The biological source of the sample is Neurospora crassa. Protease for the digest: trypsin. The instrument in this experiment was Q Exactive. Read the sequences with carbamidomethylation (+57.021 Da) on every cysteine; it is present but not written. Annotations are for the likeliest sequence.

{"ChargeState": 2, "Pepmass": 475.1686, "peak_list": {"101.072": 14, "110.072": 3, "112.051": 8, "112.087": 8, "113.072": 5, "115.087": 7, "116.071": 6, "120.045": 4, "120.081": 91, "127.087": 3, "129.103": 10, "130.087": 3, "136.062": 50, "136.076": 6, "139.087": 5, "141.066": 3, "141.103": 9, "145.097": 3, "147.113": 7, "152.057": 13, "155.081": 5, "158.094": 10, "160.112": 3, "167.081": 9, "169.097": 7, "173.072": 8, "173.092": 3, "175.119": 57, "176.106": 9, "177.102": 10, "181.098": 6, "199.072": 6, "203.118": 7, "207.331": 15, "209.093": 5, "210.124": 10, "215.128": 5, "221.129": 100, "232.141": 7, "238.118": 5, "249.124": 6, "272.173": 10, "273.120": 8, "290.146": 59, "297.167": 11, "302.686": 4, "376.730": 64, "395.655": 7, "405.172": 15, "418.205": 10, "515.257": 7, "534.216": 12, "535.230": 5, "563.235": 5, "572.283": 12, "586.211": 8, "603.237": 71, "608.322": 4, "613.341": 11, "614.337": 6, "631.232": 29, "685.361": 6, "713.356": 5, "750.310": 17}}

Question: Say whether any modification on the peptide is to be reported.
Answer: Yes, it bears phosphorylation on S3.

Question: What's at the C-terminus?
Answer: R = arginine.

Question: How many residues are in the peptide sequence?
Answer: It contains 7 residues.

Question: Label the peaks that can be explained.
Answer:
a2 221.129
F immonium 120.081
y5-98 603.237
y2 290.146
y1 175.119
y6-98 750.310
y3 405.172
y4 534.216
y1-17 158.094
R-17 immonium 112.087
y2-17 273.120
b2 249.124

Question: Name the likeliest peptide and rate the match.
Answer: TFS(+79.97)EDDR
Match probability: 99%
Runners-up: none found

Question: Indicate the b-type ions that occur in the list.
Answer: b2.